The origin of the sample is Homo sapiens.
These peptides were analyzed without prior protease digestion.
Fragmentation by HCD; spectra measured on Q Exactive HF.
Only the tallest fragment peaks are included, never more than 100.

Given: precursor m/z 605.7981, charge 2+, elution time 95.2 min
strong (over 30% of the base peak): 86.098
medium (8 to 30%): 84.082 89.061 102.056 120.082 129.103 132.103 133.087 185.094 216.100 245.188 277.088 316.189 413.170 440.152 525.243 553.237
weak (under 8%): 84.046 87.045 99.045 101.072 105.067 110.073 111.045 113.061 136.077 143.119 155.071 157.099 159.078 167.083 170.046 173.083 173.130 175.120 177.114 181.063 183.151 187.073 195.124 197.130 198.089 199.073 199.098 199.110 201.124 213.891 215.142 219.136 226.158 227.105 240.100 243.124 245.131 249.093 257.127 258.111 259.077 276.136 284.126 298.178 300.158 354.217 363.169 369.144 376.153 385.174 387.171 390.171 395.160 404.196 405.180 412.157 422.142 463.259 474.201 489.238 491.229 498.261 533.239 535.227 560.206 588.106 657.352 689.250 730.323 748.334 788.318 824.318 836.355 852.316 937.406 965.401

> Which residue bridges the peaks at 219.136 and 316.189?
Subtraction gives 97.053, which matches the residue mass of proline (P) (97.053).

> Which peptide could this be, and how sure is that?
SQFQQEFPSL (confident, 99%)

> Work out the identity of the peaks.
84.05 -> imm E-H2O, 86.10 -> imm L/I, 101.07 -> imm Q, 102.06 -> imm E, 120.08 -> imm F, 132.10 -> y1, 198.09 -> b2-H2O, 199.07 -> b2-NH3, 201.12 -> y2-H2O, 216.10 -> b2, 219.14 -> y2, 298.18 -> y3-H2O, 316.19 -> y3, 363.17 -> b3, 387.17 -> internal QEF-H2O, 404.20 -> internal QFQ, 405.18 -> internal QEF, 463.26 -> y4, 474.20 -> b4-NH3, 491.23 -> b4, 533.24 -> internal FQQE, 730.32 -> b6-H2O, 748.33 -> b6
Apparently also in the isolation window: M(+15.99)EYIPEGEIL, charge 2, m/z 605.30; its peaks: 245.19 -> y2, 277.09 -> b2, 440.15 -> b3, 553.24 -> b4, 657.35 -> y6, 836.36 -> b7, 965.40 -> b8